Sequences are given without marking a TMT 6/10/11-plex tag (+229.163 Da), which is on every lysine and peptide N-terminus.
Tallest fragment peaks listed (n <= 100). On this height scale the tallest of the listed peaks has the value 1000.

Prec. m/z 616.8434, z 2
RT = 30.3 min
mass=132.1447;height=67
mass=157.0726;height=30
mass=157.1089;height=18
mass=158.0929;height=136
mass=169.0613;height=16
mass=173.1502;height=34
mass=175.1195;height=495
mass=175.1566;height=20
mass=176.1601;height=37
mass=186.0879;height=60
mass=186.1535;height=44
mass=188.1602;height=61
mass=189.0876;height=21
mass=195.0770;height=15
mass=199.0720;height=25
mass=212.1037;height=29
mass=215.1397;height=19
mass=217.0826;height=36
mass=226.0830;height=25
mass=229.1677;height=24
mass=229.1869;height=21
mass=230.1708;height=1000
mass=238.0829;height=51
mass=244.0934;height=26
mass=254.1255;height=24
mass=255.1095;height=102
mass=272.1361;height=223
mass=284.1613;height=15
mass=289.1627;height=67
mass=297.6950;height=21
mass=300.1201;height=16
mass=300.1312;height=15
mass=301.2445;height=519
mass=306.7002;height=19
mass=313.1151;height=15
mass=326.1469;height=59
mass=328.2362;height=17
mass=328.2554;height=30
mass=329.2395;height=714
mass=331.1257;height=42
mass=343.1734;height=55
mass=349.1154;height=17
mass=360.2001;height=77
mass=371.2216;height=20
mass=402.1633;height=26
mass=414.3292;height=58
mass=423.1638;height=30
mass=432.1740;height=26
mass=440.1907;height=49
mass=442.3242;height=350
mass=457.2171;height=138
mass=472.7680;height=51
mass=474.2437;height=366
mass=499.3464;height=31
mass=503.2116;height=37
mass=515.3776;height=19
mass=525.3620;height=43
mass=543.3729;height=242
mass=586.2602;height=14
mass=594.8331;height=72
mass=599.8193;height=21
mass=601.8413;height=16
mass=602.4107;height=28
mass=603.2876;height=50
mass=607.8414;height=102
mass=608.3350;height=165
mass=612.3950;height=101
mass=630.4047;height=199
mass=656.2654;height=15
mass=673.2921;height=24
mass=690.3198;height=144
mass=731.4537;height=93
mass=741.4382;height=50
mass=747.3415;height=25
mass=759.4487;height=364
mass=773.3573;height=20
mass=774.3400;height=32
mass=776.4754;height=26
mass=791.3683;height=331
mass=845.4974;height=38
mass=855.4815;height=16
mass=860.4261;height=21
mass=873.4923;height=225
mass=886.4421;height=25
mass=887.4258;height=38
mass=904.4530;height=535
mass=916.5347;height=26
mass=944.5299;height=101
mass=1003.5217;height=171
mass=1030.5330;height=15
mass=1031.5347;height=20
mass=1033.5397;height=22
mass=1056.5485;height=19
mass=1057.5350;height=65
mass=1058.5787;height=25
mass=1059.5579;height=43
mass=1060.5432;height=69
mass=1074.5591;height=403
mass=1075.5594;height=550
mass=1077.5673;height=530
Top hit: VITSENANR [secure, 99%]
Mass error: -0.1 ppm
Explained intensity: 71%
Bond coverage: 8 of 8
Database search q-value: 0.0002
Species: Drosophila melanogaster
Residues whose order the peaks leave open: none
Peak labels: 175.1195 (y1), 289.1627 (y2), 360.2001 (y3), 474.2437 (y4), 603.2876 (y5), 690.3198 (y6), 791.3683 (y7), 904.4530 (y8), 329.2395 (b1), 442.3242 (b2), 543.3729 (b3), 630.4047 (b4), 759.4487 (b5), 873.4923 (b6), 944.5299 (b7), 1058.5787 (b8), 157.1089 (y1-18), 158.0929 (y1-17), 272.1361 (y2-17), 343.1734 (y3-17), 457.2171 (y4-17), 586.2602 (y5-17), 673.2921 (y6-17), 773.3573 (y7-18), 774.3400 (y7-17), 886.4421 (y8-18), 887.4258 (y8-17), 525.3620 (b3-18), 612.3950 (b4-18), 741.4382 (b5-18), 855.4815 (b6-18), 301.2445 (a1), 414.3292 (a2), 515.3776 (a3), 602.4107 (a4), 731.4537 (a5), 845.4974 (a6), 916.5347 (a7), 607.8414 (precursor-18^2), 608.3350 (precursor-17^2), 186.0879 (internal NA), 189.0876 (internal TS), 199.0720 (internal SE-18), 215.1397 (internal IT), 217.0826 (internal SE), 226.0830 (internal EN-18), 244.0934 (internal EN), 300.1312 (internal NAN), 313.1151 (internal SEN-18), 331.1257 (internal SEN), 402.1633 (internal SENA), 432.1740 (internal TSEN), 230.1708 (tag ion)

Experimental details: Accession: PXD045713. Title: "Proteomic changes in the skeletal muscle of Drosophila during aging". The sample was taken from Drosophila melanogaster. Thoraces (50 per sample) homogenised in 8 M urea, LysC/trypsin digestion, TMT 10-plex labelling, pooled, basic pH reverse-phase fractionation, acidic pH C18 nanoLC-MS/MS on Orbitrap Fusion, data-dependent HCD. enzyme=trypsin. Spectra were acquired by HCD fragmentation; the instrument was Orbitrap Fusion.